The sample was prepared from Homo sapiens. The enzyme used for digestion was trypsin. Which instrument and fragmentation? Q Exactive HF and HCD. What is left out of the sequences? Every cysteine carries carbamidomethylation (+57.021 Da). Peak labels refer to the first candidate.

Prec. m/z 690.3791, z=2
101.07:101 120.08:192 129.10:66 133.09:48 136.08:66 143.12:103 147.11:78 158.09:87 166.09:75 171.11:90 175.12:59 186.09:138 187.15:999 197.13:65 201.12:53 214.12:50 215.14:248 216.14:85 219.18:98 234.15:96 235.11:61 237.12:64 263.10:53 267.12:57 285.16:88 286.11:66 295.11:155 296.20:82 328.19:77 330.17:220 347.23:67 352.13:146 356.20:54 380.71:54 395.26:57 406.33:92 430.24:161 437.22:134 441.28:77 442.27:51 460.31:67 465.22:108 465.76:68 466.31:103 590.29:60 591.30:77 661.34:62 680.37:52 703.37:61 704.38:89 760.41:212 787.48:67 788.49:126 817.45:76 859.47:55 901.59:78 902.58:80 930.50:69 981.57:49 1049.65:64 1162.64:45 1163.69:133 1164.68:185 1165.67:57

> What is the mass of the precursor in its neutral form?
1378.744 Da, where the mass equals 2 times (m/z − 1.00728).

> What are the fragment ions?
y1 at 166.09, y2 at 237.12, b2 at 295.11, b3 at 352.13, b4 at 465.22, b6 at 661.34, b7 at 760.41, b8 at 859.47, b9 at 930.50, a2 at 267.12, a4 at 437.22, F immonium at 120.08

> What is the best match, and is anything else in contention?
M(+15.99)FGIPVVVAVNAF (almost certain, 99%)